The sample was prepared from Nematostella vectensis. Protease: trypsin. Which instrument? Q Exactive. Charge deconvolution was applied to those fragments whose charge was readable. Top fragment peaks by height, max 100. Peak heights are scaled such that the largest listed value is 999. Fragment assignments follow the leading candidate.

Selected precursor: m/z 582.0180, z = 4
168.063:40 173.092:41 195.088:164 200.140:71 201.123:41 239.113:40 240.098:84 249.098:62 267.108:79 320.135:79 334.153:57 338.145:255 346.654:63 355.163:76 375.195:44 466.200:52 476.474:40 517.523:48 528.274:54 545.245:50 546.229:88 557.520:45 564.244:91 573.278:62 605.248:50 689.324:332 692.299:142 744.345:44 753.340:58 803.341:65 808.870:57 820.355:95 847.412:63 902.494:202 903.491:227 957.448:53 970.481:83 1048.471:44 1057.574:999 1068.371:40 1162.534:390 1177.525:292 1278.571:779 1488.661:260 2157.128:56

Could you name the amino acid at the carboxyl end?
Lysine (K).

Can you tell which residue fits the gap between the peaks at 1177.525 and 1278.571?
The match is threonine (T): gap 101.046, residue mass 101.048.

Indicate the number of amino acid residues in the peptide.
Length: 20 residues.

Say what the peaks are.
375.195 -> y3, 605.248 -> y5, 957.448 -> y8, 1177.525 -> y10, 1278.571 -> y11, 689.324 -> y12(2+), 753.340 -> y13(2+), 267.108 -> b2, 338.145 -> b3, 564.244 -> b5, 692.299 -> b6, 346.654 -> b6(2+), 820.355 -> b7, 1488.661 -> y13-NH3, 744.345 -> y13-H2O(2+), 808.870 -> y14-NH3(2+), 249.098 -> b2-H2O, 320.135 -> b3-H2O, 546.229 -> b5-H2O, 803.341 -> b7-NH3, 466.200 -> b8-NH3(2+), 239.113 -> a2, 201.123 -> internal VT, 355.163 -> internal PEQ

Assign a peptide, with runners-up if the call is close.
- EHAPEQQQVTGYSHKDDNNK (99%)